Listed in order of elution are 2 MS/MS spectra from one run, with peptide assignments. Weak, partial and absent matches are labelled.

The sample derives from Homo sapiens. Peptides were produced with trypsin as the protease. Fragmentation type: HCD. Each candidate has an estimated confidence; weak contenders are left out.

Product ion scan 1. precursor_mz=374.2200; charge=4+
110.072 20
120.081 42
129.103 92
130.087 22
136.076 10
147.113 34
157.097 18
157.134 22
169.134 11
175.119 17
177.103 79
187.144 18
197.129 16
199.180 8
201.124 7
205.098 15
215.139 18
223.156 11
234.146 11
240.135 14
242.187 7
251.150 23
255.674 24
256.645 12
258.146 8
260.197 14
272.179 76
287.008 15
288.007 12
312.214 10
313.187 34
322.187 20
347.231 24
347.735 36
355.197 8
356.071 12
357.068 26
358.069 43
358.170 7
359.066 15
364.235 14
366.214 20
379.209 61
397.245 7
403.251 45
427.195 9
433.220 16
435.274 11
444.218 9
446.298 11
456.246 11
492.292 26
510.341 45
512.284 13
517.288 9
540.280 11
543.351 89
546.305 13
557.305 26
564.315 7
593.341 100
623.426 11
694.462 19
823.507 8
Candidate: LKGSGNLEAIHIIK as its M+1 isotope
P(correct): 55%
Alternatives: LKGSGN(+0.98)LEAIHIIK 35%
Either deamidation, or the instrument picked a heavier isotope.
Source protein: T-complex protein 1 subunit beta (CCT2, P78371); Precursor neutral mass: 1492.851 Da (M+1 peak)
Annotated peaks for the first candidate: y1-H2O at 129.10; y7-H2O^2 at 403.25; y4 at 510.34; y6^2 at 347.74; y1 at 147.11; b6 at 557.31; y4^2 at 255.67; y1-NH3 at 130.09; immonium H at 110.07; internal-AIH at 322.19; y6 at 694.46; y3^2 at 187.14; y2 at 260.20; internal-IHI at 364.24; b6-NH3 at 540.28; y5 at 623.43; internal-AIHI at 435.27; y5^2 at 312.21; y7 at 823.51; b2 at 242.19

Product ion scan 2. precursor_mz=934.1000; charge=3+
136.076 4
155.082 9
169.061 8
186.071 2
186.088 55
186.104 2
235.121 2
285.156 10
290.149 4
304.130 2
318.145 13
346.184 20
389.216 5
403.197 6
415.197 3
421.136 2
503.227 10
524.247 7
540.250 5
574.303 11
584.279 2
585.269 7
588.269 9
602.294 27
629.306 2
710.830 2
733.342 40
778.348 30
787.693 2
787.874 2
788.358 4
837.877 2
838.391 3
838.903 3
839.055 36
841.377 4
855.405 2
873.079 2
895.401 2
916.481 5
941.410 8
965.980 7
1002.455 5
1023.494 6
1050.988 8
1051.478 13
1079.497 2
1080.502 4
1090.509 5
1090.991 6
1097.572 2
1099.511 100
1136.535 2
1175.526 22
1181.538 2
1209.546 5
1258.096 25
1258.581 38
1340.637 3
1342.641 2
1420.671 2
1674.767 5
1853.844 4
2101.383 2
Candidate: GQVPGYPPSQNPGMTLPHYPYGDGNR as its M+1 isotope
P(correct): 90%
Chemical formula: C124H179N35O38S; Source protein: BAG family molecular chaperone regulator 4 (BAG4, O95429); Precursor neutral mass: 2799.278 Da (M+1 peak)
Annotated peaks: y20^2 at 1099.51; b2 at 186.09; y23^3 at 839.06; y7 at 778.35; b6 at 602.29; y10 at 1175.53; y3 at 346.18; internal-PGY at 318.15; a6 at 574.30; b3 at 285.16; internal-PG at 155.08; y10^2 at 588.27; y8 at 941.41; y19^2 at 1050.99; b2-NH3 at 169.06; b6-NH3 at 585.27; internal-PPSQN at 524.25; y20-NH3^2 at 1090.99; y18^2 at 1002.46; y15 at 1674.77; y22^2 at 1209.55; y20-H2O^2 at 1090.51; immonium Y at 136.08; internal-PGYP at 415.20; internal-PH at 235.12; b6-H2O at 584.28